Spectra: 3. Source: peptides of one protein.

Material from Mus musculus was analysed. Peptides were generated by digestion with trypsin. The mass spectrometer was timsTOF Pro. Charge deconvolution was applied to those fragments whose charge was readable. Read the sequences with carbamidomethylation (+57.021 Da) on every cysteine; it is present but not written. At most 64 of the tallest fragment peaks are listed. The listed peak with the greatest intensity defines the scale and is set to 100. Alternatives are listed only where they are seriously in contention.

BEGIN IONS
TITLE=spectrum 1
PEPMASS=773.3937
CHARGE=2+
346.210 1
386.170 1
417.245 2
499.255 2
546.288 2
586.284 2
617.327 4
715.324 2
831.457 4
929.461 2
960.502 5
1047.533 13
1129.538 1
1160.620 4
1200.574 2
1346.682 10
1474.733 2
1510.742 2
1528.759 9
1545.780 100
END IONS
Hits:
* AQGELSEK(hib)AEAAQK 0.90
Fragment ions: 346.210 is y3, 386.170 is b4, 417.245 is y4, 499.255 is b5, 546.288 is y5, 586.284 is b6, 617.327 is y6, 715.324 is b7, 831.457 is y7, 929.461 is b8, 960.502 is y8, 1047.533 is y9, 1129.538 is b10, 1160.620 is y10, 1200.574 is b11, 1346.682 is y12, 1474.733 is y13, 1545.780 is p

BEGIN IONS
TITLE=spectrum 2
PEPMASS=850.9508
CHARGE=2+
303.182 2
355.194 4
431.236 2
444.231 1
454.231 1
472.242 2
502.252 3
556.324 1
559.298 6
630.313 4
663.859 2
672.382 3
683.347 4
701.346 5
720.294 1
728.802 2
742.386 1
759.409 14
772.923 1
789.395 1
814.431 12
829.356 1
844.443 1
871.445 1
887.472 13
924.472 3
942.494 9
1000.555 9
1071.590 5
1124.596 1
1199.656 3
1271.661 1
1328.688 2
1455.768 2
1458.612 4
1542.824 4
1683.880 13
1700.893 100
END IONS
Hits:
* ASK(hib)EQALQSLQQQR 0.90
Fragment ions: 303.182 is y2, 355.194 is b3-18, 431.236 is y3, 444.231 is y7^2, 454.231 is internal K(hib)EQ-18, 472.242 is internal K(hib)EQ, 502.252 is b4, 559.298 is y4, 630.313 is b5, 672.382 is y5, 683.347 is b6-18, 701.346 is b6, 742.386 is y6-17, 759.409 is y6, 814.431 is b7, 887.472 is y7, 924.472 is b8-18, 942.494 is b8, 1000.555 is y8, 1071.590 is y9, 1124.596 is b10-18, 1199.656 is y10, 1328.688 is y11, 1542.824 is y12, 1700.893 is p

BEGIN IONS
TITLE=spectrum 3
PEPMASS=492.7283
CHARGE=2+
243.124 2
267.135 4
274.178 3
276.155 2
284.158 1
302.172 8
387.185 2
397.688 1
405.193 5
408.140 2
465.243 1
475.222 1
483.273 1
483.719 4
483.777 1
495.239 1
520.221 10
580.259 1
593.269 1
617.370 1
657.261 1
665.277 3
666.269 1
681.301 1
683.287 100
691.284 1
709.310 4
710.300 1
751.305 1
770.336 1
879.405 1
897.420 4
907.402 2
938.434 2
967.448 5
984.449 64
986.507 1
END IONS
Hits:
* SK(hib)YDEEK 0.90
Fragment ions: 274.178 is a2, 276.155 is y2, 284.158 is b2-18, 302.172 is b2, 387.185 is y3-18, 405.193 is y3, 408.140 is internal YDE, 465.243 is b3, 483.719 is p-18^2, 520.221 is y4, 580.259 is b4, 665.277 is y5-18, 666.269 is y5-17, 683.287 is y5, 691.284 is b5-18, 709.310 is b5, 879.405 is y6-18, 897.420 is y6, 984.449 is p

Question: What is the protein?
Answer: Early endosome antigen 1 (Eea1, Q8BL66).

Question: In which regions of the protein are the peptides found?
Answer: SKYDEEK (177-183), AQGELSEKAEAAQK (363-376), ASKEQALQSLQQQR (744-757).

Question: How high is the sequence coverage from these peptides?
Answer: 35 of its 1411 residues (2%).